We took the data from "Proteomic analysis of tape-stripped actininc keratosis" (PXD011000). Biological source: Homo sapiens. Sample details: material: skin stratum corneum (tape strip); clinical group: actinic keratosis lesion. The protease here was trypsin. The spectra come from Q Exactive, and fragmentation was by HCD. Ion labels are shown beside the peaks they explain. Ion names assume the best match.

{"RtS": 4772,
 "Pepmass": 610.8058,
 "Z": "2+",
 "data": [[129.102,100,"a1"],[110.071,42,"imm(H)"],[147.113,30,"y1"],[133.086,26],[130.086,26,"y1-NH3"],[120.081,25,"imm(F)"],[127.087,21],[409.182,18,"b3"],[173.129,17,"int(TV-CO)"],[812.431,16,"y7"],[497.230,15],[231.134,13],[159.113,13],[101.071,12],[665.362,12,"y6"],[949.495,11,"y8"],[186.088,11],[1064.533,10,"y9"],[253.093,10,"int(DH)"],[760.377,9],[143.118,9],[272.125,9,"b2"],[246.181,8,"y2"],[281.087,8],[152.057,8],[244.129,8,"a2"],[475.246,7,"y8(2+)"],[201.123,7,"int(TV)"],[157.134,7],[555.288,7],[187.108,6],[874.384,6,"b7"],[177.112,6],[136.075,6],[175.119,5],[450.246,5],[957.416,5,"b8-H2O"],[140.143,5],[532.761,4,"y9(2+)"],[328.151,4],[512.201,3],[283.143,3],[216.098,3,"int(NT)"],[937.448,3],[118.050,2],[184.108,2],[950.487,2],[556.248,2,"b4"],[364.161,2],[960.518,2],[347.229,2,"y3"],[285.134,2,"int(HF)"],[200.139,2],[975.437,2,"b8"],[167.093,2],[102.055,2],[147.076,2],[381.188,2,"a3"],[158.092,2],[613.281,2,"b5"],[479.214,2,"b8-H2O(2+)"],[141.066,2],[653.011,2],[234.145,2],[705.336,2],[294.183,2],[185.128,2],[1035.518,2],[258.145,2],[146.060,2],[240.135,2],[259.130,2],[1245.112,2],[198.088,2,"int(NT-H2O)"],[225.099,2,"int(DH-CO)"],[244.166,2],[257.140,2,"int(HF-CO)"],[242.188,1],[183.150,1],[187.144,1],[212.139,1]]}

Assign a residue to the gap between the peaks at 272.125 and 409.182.
Gap 137.057: histidine (H), residue mass 137.059.

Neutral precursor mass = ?
1219.597 Da = 2 × (m/z − 1.00728).

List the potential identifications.
[Carbamidomethyl]-VDHFGFNTVK
Estimated probability: 85%
Other candidates: none in contention

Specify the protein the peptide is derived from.
Lysosomal Pro-X carboxypeptidase (PRCP, P42785), residues 57 to 66.

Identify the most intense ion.
That's a1 at m/z 129.102, in other words the first residue (V), charge 1+, minus CO.